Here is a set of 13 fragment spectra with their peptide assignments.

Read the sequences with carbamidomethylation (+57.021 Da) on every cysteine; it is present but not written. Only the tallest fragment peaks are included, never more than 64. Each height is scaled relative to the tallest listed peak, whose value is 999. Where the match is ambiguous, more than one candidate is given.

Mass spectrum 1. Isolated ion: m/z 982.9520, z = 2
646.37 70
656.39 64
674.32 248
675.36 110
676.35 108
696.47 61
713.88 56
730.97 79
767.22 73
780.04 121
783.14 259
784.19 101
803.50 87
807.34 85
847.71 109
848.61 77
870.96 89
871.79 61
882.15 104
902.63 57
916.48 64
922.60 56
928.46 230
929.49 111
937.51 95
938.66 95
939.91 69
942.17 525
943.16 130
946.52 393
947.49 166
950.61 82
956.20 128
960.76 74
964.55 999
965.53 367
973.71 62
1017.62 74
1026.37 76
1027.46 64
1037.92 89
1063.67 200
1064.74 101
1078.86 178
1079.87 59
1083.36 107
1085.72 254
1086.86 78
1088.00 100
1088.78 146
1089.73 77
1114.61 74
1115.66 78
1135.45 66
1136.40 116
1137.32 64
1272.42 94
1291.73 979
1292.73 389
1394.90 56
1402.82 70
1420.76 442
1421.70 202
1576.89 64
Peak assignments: y7+ 803.50 | y8+ +F 950.61 | y11+ +PDE 1291.73 | y12+ +E 1420.76 | y14+ +GV 1576.89 | y16++ +AD 882.15 | b7+ 674.32 | y12-H2O+ 1402.82 | b7-H2O+ 656.39 | b7+ 13C 675.36 | y11+ 13C 1292.73 | y12+ 13C 1421.70
Best candidate: MAADGVEPDEFTEEVVAR
Confidence: probable

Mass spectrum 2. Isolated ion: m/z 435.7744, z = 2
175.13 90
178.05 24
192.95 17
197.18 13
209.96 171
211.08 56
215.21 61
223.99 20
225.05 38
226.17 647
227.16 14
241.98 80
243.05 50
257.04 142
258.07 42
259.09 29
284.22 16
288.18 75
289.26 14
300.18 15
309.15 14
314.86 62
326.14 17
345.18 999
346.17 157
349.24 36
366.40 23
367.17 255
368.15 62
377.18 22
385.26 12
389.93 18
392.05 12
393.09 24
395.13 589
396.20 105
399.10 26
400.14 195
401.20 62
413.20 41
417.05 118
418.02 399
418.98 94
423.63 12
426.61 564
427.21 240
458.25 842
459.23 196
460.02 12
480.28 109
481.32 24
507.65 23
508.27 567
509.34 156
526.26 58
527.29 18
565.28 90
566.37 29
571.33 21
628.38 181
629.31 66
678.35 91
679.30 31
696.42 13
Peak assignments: y1+ +R 175.13 | y2+ +L 288.18 | y3+ +G 345.18 | y4+ +L 458.25 | y5+ +L 571.33 | y6+ +G 628.38 | y6++ 314.86 | b4+ 413.20 | b5+ +L 526.26 | b7+ +GL 696.42 | b2-H2O+ 225.05 | b4-H2O+ 395.13 | b5-H2O+ 508.27 | b6-H2O+ 565.28 | b7-H2O+ 678.35 | a2+ 215.21 | prec-H2O++ 426.61 | b4-H2O+ 13C 396.20 | y4+ 13C 459.23 | b5-H2O+ 13C 509.34 | b5+ 13C 527.29 | b6-H2O+ 13C 566.37 | y6+ 13C 629.31 | b7-H2O+ 13C 679.30
Best candidate: ELGLLGLR
Confidence: confident

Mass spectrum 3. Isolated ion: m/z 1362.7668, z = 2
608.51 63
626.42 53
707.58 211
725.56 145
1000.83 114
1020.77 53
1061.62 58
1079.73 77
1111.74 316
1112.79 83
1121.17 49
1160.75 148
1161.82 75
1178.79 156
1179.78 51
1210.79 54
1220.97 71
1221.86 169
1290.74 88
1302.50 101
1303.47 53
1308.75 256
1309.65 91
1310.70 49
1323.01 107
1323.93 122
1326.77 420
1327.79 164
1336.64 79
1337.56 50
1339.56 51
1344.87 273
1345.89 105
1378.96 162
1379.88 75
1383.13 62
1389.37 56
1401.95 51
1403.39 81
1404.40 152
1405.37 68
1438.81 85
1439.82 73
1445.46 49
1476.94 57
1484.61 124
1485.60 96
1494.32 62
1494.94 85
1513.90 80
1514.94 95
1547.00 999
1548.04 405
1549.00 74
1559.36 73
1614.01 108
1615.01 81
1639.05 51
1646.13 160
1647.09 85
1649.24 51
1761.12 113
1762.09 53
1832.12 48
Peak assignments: y12+ 1111.74 | y13+ +V 1210.79 | y15+ +PA 1378.96 | y17+ +PA 1547.00 | y18+ +V 1646.13 | y19+ +D 1761.12 | y20+ +A 1832.12 | y22++ +PA 1000.83 | b7+ 626.42 | b8+ +V 725.56 | b12+ 1079.73 | b13+ +V 1178.79 | b17+ 1514.94 | b18+ +V 1614.01 | b7-H2O+ 608.51 | b8-H2O+ 707.58 | b12-H2O+ 1061.62 | b13-H2O+ 1160.75 | y12+ 13C 1112.79 | b13-H2O+ 13C 1161.82 | b13+ 13C 1179.78 | y15+ 13C 1379.88 | y17+ 13C 1548.04 | b18+ 13C 1615.01 | y18+ 13C 1647.09 | y19+ 13C 1762.09
Best candidate: LVAAGTLVPAADVPAPAVPQDLAAAVAAGK
Confidence: probable

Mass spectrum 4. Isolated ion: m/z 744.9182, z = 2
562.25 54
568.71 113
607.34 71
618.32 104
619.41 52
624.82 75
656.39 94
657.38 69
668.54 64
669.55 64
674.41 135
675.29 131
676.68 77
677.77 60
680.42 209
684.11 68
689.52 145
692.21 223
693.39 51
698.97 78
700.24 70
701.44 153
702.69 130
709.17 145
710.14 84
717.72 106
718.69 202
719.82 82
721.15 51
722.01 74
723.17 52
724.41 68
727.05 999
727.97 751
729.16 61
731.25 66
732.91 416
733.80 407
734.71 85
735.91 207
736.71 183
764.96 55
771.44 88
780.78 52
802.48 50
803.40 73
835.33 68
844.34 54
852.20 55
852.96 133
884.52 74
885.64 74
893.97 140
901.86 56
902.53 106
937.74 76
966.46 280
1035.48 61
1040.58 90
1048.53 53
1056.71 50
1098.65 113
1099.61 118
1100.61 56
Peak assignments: y6+ 656.39 | y7+ +D 771.44 | y8+ +I 884.52 | y10+ +SQ 1099.61 | b6-NH3+ 701.44 | prec-H2O++ 735.91 | y10+ 13C 1100.61
Best candidate: YLLSQIDPDILAK
Confidence: probable

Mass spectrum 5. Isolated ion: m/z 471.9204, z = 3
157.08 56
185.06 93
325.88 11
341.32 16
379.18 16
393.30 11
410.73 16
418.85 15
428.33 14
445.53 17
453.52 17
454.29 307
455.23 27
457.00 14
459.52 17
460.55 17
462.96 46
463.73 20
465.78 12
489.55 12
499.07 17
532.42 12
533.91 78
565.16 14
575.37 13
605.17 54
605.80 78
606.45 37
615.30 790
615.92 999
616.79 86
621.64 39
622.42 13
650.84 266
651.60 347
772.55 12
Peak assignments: y9++ 533.91 | y10++ +Y 615.30 | y11++ +A 650.84 | b2+ +LA 185.06 | y10-H2O++ 606.45 | a2+ 157.08
Best candidate: LAYMVADKEVFK
Confidence: probable

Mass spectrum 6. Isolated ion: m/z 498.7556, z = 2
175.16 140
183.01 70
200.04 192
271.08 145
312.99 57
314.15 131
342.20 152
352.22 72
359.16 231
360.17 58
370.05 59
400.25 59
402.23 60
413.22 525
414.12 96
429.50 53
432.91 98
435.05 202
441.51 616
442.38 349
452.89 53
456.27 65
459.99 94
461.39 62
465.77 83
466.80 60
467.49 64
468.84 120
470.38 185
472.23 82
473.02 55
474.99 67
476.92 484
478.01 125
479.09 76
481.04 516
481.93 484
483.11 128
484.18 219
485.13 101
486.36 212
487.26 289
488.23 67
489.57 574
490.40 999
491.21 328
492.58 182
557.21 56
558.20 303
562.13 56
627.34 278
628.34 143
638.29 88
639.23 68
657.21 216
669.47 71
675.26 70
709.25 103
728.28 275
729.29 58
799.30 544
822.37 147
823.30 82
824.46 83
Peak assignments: y1+ +R 175.16 | y3+ +AI 359.16 | y5+ +HM 627.34 | y5++ 314.15 | y6+ +T 728.28 | y7++ +P 413.22 | y9++ +GG 470.38 | b5+ 370.05 | b7+ +HM 638.29 | b8+ +A 709.25 | b9+ +I 822.37 | y2-NH3+ 271.08 | y4-H2O+ 472.23 | b5-H2O+ 352.22 | y3-NH3+ or a5+ 342.20 | prec-H2O++ 489.57 | y3+ 13C 360.17 | y5+ 13C 628.34 | y6+ 13C 729.29 | b9+ 13C 823.30
Best candidate: GGGPTHMAIR
Confidence: confident

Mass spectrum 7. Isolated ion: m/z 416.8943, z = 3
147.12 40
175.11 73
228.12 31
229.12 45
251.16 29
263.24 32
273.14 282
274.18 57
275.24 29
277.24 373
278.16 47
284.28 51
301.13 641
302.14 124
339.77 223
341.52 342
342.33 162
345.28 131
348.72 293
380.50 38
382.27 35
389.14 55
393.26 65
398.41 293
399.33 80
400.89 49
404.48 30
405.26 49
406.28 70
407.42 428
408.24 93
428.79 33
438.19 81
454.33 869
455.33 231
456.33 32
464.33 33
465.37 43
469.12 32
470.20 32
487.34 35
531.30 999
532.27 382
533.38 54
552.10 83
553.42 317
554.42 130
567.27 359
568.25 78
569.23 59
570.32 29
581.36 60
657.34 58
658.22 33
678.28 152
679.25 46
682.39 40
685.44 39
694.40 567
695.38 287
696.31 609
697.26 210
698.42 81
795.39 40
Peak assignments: y1+ +K 147.12 | y3+ +CM 438.19 | y4+ +E 567.27 | y5+ +E 696.31 | y5++ 348.72 | y6+ +V 795.39 | y6++ 398.41 | b2+ +KV 228.12 | b4+ +II 454.33 | b5+ +V 553.42 | b5++ 277.24 | b6+ +E 682.39 | b7++ +E 406.28 | y5-H2O+ 678.28 | y5-H2O++ 339.77 | b9++ or y9-H2O++ 552.10 | b4+ 13C 455.33 | b5+ 13C 554.42 | y4+ 13C 568.25 | y5+ 13C 697.26
Best candidate: KVIIVEECMK
Confidence: confident

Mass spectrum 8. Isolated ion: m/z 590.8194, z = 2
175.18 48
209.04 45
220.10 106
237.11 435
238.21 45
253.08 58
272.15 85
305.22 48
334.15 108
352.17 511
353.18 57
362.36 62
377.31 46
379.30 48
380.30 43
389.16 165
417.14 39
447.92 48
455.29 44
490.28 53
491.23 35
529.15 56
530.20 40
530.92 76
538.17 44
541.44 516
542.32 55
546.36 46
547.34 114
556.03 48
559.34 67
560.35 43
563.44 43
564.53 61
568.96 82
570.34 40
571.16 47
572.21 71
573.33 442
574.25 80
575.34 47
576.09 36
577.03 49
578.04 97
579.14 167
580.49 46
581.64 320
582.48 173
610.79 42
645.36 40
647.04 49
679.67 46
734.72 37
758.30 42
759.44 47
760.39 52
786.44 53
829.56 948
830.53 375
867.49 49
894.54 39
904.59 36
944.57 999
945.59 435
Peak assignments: y1+ +R 175.18 | y3+ +TT 377.31 | y4+ +L 490.28 | y7+ +PEL 829.56 | y8+ +D 944.57 | y9++ +H 541.44 | b2+ +VH 237.11 | b3+ +D 352.17 | b5+ +PE 578.04 | b2-NH3+ 220.10 | b3-H2O+ 334.15 | b7-H2O+ 786.44 | prec-H2O++ 581.64 | b3+ 13C 353.18 | y7+ 13C 830.53 | y8+ 13C 945.59
Best candidate: VHDPELLTTR
Confidence: confident

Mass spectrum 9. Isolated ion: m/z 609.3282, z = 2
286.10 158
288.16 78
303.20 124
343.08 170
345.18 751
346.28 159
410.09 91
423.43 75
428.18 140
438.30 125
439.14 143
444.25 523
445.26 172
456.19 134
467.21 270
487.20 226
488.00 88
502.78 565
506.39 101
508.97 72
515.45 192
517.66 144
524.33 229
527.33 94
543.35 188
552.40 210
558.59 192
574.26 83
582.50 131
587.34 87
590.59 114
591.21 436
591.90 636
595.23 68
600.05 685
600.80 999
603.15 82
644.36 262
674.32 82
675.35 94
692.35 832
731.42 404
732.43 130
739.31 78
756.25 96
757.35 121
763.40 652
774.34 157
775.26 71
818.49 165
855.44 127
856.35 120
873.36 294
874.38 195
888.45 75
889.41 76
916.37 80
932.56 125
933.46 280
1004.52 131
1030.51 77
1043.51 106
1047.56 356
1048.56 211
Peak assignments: y2+ +LR 288.16 | y3+ +G 345.18 | y4+ +V 444.25 | y5+ +V 543.35 | y6+ +T 644.36 | y7+ +S 731.42 | y8+ +S 818.49 | y9+ +N 932.56 | y10+ +D 1047.56 | y10++ 524.33 | b3+ +AVD 286.10 | b5+ +NS 487.20 | b6+ +S 574.26 | b7+ +T 675.35 | b8+ +V 774.34 | b9+ +V 873.36 | b11+ +GL 1043.51 | y10-NH3+ 1030.51 | b8-H2O+ 756.25 | b8-NH3+ 757.35 | b9-H2O+ 855.44 | prec-H2O++ 600.05 | y4+ 13C 445.26 | b5+ 13C 488.00 | y7+ 13C 732.43 | b8+ 13C 775.26 | b9+ 13C 874.38 | y10+ 13C 1048.56
Best candidate: AVDNSSTVVGLR
Confidence: confident

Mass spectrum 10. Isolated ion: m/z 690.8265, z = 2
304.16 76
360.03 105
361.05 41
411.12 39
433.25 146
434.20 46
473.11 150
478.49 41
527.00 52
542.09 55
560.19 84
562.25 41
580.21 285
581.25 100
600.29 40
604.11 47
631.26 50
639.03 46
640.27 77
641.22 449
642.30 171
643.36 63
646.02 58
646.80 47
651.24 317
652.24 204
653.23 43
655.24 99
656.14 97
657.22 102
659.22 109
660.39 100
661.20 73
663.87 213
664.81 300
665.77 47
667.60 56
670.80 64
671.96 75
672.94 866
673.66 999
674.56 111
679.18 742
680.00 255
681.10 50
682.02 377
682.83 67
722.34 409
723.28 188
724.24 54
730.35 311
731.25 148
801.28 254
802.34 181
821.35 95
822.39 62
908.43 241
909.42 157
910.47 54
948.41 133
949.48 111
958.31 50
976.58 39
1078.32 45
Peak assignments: y2+ +ER 304.16 | y3+ +E 433.25 | y4+ +F 580.21 | y5+ +A 651.24 | y6+ +A 722.34 | y7+ +V 821.35 | y8+ +S 908.43 | b3+ +(ac)-MDA 360.03 | b4+ +L 473.11 | b5+ +S 560.19 | b6+ +V 659.22 | b7+ +A 730.35 | b8+ +A 801.28 | b9+ +F 948.41 | y4-H2O+ 562.25 | b5-H2O+ 542.09 | b6-H2O+ 641.22 | a6+ 631.26 | prec-H2O++ 682.02 | y3+ 13C 434.20 | y4+ 13C 581.25 | b6-H2O+ 13C 642.30 | y6+ 13C 723.28 | b7+ 13C 731.25 | y7+ 13C 822.39 | y8+ 13C 909.42
Best candidate: (ac)-MDALSVAAFEER
Confidence: confident

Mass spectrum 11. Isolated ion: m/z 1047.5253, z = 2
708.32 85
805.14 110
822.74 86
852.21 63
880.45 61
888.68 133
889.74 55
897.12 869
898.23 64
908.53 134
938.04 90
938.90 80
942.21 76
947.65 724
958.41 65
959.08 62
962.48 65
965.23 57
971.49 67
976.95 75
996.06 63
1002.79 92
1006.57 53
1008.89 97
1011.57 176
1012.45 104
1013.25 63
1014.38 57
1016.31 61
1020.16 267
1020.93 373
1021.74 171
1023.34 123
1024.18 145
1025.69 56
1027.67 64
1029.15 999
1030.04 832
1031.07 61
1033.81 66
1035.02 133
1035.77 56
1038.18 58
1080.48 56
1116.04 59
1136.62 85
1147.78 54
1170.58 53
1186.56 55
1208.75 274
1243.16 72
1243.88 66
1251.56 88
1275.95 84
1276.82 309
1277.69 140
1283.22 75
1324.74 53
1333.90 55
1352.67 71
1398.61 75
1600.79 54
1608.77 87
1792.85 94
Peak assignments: y6+ 708.32 | y8+ +AE 908.53 | y10+ +EV 1136.62 | y11+ +D 1251.56 | y12+ +F 1398.61 | y14+ +PL 1608.77 | y14++ 805.14 | y16+ +PS 1792.85 | y16++ 897.12 | y17++ +T 947.65 | b9+ 958.41 | b11+ +EV 1186.56
Best candidate: TVTPSPLFDEVAESEGFIR
Confidence: probable

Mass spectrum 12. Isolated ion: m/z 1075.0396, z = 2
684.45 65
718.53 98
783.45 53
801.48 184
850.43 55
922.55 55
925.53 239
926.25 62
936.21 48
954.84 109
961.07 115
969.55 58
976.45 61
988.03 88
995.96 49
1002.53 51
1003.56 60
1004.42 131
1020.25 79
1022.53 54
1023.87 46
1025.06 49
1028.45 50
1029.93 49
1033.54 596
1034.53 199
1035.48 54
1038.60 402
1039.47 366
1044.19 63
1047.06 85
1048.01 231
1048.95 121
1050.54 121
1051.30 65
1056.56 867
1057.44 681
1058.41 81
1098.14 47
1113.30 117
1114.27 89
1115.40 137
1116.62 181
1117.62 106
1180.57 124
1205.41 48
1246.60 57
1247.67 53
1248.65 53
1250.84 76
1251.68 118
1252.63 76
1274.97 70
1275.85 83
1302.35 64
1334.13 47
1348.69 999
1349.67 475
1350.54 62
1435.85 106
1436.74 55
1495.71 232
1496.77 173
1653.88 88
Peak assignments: y9+ 1033.54 | y10+ +F 1180.57 | y11+ +A 1251.68 | y12+ +P 1348.69 | y13+ +F 1495.71 | y15+ +SA 1653.88 | y17++ +PV 925.53 | y18++ +A 961.07 | b8+ 801.48 | b10+ +PA 969.55 | b11+ +F 1116.62 | b8-H2O+ 783.45 | y9+ 13C 1034.53 | b11+ 13C 1117.62 | y12+ 13C 1349.67
Best candidate: LDAPVSAFPAFPGNEANYLR
Confidence: confident

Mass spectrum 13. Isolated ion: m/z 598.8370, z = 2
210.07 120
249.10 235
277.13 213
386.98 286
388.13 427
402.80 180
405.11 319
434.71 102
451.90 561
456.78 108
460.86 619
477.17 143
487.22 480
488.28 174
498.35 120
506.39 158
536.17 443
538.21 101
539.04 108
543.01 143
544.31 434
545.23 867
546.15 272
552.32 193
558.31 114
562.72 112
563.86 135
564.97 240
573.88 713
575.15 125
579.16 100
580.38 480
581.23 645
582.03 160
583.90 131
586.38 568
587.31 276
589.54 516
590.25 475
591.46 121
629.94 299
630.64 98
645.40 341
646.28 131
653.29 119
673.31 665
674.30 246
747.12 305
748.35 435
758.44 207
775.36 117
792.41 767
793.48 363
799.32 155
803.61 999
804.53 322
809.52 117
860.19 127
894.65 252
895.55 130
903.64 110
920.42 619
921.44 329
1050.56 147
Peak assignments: y3+ +QIK 388.13 | y4+ +V 487.22 | y5+ +G 544.31 | y6+ +T 645.40 | y7+ +F 792.41 | y8+ +Q 920.42 | y8++ 460.86 | b2+ +LY 277.13 | b3+ +Q 405.11 | b4+ +F 552.32 | b5+ +T 653.29 | b9+ 1050.56 | y7-NH3+ 775.36 | a2+ 249.10 | prec-H2O++ 589.54 | y4+ 13C 488.28 | y6+ 13C 646.28 | y7+ 13C 793.48 | y8+ 13C 921.44
Best candidate: LYQFTGVQIK
Confidence: confident

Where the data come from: Organism(s): Chlamydomonas reinhardtii. Protein digestion was performed with trypsin. MS2 resolution: low (0.5 m/z tolerance).